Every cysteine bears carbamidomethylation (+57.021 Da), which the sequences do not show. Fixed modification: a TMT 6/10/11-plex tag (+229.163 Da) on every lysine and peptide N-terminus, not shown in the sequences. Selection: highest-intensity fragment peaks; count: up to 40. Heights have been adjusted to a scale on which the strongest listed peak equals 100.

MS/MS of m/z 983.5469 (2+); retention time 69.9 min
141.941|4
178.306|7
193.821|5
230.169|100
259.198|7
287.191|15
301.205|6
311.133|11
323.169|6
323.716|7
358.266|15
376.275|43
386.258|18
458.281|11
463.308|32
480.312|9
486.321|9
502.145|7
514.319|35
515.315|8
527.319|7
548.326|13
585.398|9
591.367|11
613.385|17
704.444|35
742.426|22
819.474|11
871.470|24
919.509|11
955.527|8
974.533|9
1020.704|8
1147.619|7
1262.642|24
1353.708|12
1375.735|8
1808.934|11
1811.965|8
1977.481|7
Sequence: GVQVEEIYDLQSK [very high]
Modified residues: only the fixed ones; Molecular formula: C82[13C]8H146N18[15N]2O28; Monoisotopic mass: 1965.0825 Da; Intensity explained: 74%; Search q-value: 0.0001; Stretches of unproven order: I7-Y8
Assigned peaks: [(230.169, "tag ion"), (376.275, "y1"), (514.319, "b3"), (704.444, "y4"), (463.308, "y2"), (871.470, "b6"), (1262.642, "b9"), (742.426, "b5"), (386.258, "b2"), (613.385, "b4"), (358.266, "a2"), (287.191, "b1"), (1353.708, "y9"), (591.367, "y3"), (819.474, "y5"), (486.321, "a3"), (974.533, "precursor-H2O^2+"), (1375.735, "b10"), (1147.619, "b8"), (259.198, "a1")]

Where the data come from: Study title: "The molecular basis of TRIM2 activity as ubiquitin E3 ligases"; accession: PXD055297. Species listed for the study: Homo sapiens and Mus musculus. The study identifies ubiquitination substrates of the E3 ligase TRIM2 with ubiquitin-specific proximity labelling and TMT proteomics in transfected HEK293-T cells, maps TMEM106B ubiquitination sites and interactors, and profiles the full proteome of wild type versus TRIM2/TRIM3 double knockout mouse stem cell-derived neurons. Sample details: method: TMT isobaric labelling, high pH reversed-phase fractionation, nanoLC-MS/MS DDA; fraction: fraction 11. Protease used: trypsin. The data were collected using HCD fragmentation.